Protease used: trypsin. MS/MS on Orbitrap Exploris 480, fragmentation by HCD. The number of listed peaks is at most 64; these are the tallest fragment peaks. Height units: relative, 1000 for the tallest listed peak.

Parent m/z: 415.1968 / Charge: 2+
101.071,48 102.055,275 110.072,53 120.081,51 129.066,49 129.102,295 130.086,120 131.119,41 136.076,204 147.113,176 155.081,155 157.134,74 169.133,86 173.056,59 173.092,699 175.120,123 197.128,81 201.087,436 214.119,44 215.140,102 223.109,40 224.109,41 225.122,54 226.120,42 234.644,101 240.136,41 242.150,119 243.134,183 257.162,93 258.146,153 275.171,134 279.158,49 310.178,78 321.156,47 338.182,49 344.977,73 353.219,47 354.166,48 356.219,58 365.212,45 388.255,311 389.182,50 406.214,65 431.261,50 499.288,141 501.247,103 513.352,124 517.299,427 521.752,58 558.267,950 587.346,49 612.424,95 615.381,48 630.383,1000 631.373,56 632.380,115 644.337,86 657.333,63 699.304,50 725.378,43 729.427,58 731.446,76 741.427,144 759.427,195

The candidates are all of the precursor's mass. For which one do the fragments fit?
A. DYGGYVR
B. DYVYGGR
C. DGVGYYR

C fits best. Matched b and y ions: 1 for A, 1 for B and 6 for C.

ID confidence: 99%
Assigned peaks: 175.120 y1; 338.182 y2; 501.247 y3; 558.267 y4; 657.333 y5; 173.056 b2; 321.156 y2-17; 136.076 imm(Y)
Probably co-isolated: AEIELQK/2 at m/z 415.73, with 147.113 y1; 201.087 b2; 275.171 y2; 388.255 y3; 517.299 y4; 630.383 y5; 759.427 y6